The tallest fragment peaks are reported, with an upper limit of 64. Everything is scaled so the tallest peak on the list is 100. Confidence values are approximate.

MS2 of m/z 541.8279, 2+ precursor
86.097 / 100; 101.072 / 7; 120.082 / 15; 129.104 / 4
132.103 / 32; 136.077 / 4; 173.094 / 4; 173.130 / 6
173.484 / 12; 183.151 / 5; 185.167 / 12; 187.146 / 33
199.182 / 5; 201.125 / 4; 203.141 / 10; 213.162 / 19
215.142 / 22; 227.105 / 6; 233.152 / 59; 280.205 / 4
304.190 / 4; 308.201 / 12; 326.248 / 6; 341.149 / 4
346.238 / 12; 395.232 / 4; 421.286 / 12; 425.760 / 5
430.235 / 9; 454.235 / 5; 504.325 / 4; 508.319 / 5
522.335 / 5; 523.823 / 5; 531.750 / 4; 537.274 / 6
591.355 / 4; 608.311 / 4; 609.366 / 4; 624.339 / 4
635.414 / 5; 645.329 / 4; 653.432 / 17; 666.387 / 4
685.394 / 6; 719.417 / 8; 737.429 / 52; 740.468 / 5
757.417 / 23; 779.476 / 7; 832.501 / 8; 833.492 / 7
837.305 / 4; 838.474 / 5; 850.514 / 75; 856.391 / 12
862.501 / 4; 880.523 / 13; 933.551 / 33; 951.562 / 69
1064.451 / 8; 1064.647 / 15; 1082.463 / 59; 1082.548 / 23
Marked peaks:
y1+ 132.10
y2+ 233.15
y3+ 346.24
y6+ 653.43
y7+ 740.47
b2+ 215.14
b4+ 430.24
b6+ 624.34
b7+ 737.43
b8+ 850.51
b9+ 951.56
b7-H2O+ 719.42
b8-H2O+ 832.50
b8-NH3+ 833.49
b9-H2O+ 933.55
a2+ 187.15
PPI internal 308.20
SPPI internal 395.23
PPII internal 421.29
PPIIT internal 522.34
L/I immonium 86.10
Q immonium 101.07
Call: TLQSPPIITL, favoured, 80%; PPLLGSATLTI, outside chance, 15%
More than one sequence is compatible with the scan.
Measured neutral mass: 1081.641 Da
Further peaks fit a co-eluting peptide: VLLPEGGITAI/2 at m/z 541.83, with y2+ 203.14, b2+ 213.16, y3+ 304.19, b3+ 326.25, b6+ 609.37, b7+ 666.39, y8+ 757.42, b8+ 779.48, b9+ 880.52

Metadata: Material from Homo sapiens was analysed. Experimental condition: run type: fraction series; strain: SK-N-MC expressing HLA-A*02:01; material: cells; health: Ewing sarcoma; treatment: untreated; extract: HLA class I peptides (bb7.2 immunoprecipitation); fraction: 8. Was there a digestion step? No, the peptides were measured without protease treatment. Instrument used: Orbitrap Fusion.